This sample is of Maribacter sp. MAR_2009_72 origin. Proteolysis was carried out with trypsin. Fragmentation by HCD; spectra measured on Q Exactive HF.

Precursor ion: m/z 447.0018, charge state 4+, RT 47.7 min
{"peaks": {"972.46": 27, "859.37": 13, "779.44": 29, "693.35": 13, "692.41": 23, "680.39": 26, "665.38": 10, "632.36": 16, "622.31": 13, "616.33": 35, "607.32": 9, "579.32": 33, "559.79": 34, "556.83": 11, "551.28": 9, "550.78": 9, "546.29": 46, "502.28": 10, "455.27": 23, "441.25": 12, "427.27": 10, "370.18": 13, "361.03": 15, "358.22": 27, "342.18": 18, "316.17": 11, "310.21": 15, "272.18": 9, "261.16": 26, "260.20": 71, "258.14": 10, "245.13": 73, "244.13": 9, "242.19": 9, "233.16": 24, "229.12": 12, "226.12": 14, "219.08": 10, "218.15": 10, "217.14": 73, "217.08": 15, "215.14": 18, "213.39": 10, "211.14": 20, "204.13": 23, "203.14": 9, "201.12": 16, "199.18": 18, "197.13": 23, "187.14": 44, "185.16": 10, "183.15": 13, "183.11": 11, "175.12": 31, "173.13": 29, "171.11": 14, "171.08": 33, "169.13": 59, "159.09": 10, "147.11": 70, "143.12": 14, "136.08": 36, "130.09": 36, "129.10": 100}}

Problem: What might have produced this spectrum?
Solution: IMIPVLDEQDKKDIK
P(correct): 0.99

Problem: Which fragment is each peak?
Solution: y1-H2O+ (129.10), y1-NH3+ (130.09), y1+ (147.11), y5+++ (211.14), a2+ (217.14), y2-H2O+ (242.19), b2+ (245.13), y2+ (260.20), internal IPV (310.21), internal MIP (342.18), b3+ (358.22), a4+ (427.27), internal MIPV (441.25), b4+ (455.27), y8++ (502.28), y9-H2O++ (550.78), y9-NH3++ (551.28), y9++ (559.79), y10-H2O++ (607.32), y10++ (616.33)

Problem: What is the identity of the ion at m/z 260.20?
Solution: For m/z 260.20, the assignment is y2+: the last 2 residues (IK), charge 1+.

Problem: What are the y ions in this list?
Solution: y1, y2, y5, y8, y9 and y10.